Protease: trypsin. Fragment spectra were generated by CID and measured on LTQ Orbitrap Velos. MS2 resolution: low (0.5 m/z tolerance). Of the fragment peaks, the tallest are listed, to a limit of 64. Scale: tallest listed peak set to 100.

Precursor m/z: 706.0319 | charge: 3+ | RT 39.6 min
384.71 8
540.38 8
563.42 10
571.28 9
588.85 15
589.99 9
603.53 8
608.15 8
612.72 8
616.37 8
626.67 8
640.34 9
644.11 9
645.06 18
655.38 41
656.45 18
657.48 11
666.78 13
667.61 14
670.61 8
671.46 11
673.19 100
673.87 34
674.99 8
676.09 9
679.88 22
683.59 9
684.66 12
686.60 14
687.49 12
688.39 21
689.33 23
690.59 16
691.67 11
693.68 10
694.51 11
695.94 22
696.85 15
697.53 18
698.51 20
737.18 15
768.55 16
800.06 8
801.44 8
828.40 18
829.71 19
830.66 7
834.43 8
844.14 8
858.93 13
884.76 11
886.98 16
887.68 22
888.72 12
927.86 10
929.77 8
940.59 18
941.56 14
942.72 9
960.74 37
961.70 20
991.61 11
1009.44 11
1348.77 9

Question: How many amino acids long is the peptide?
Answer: 19 residues in total.

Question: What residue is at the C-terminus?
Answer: Arginine [R].

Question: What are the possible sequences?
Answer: VPFGGWALYNAGDLPVHFR
Match probability: 99%
Competing matches: none in contention

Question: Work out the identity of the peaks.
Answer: 673.19 y18(3+) | 655.38 y5 | 960.74 y17(2+) | 829.71 b16(2+) | 656.45 y5 13C | 645.06 y11(2+) | 828.40 b8 | 940.59 y8 | 886.98 y16(2+) | 768.55 y6 | 737.18 y13(2+) | 588.85 b11(2+) | 858.93 y15(2+) | 1009.44 y18(2+) | 991.61 b9 | 563.42 y10(2+) | 1348.77 b13 | 616.37 a6 | 384.71 y6(2+) | 540.38 y4-H2O

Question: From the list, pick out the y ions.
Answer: y5, y6, y8, y10, y11, y13, y15, y16, y17 and y18.

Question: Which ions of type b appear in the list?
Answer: b8, b9, b11, b13 and b16.